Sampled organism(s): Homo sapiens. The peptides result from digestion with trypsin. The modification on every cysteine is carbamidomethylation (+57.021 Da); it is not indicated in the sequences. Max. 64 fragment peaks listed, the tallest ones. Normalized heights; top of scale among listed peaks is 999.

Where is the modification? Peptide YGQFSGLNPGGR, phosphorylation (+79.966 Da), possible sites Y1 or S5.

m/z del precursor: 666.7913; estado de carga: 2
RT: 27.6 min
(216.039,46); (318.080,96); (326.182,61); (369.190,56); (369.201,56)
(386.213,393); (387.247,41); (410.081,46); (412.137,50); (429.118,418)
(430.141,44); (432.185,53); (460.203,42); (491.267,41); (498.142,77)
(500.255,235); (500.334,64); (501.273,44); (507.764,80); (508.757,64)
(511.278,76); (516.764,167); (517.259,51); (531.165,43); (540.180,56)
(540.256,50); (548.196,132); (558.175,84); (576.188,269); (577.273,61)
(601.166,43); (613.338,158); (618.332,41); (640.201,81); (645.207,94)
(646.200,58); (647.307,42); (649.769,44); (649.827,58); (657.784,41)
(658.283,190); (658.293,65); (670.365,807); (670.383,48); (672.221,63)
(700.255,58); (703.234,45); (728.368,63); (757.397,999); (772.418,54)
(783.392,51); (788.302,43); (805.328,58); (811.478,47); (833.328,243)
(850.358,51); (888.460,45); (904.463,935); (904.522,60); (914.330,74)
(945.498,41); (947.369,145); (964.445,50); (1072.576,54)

b3 at 429.118, y8 at 757.397 and y9 at 904.463 will fit Y1 but will not fit S5. The modification is located at Y1, i.e. Y[+79.9663]GQFSGLNPGGR.

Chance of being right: 0.99
Fragment ions: 757.40 y8; 904.46 y9; 670.37 y7; 429.12 b3; 386.21 y4; 576.19 b4; 833.33 b7; 500.26 y5; 658.28 p-NH3++; 516.76 y10++; 613.34 y6; 947.37 b8; 645.21 b5-H2O; 558.18 b4-H2O; 507.76 y10-H2O++; 646.20 b5-NH3; 805.33 a7; 369.19 y4-NH3; 216.04 a1; 657.78 p-H2O++